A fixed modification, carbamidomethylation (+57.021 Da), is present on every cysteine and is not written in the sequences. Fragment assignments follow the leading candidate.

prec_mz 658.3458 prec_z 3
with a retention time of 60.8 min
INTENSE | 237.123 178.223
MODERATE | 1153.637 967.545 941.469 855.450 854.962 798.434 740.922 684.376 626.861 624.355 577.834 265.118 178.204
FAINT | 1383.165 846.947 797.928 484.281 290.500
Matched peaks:
237.12,a2
265.12,b2
484.28,y7++
624.36,y5
626.86,y10++
684.38,y11++
740.92,y12++
797.93,y13++
798.43,y13++ 13C
854.96,y14++
967.55,y7
1153.64,y9
Peptide matches:
1) TYNNLDVSVTK[GG]ALQHR (very strong, 99%)
Modifications: a diglycine remnant of ubiquitin on K11 | Chemical formula: C84H137N27O28 | Calculated monoisotopic mass: 1972.0126 Da | Error: +1.5 ppm | Intensity explained: 55% | Bonds covered: 8 of 15 | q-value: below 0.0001 | Protein: 5'-AMP-activated protein kinase subunit gamma-1 (PRKAG1, P54619) | Residues: 254-269 | Species: Homo sapiens

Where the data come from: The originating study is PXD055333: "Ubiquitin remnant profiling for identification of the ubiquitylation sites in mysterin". The sample was prepared from Homo sapiens. Enzyme: trypsin. Fragment spectra were generated by HCD and measured on Orbitrap Fusion Lumos.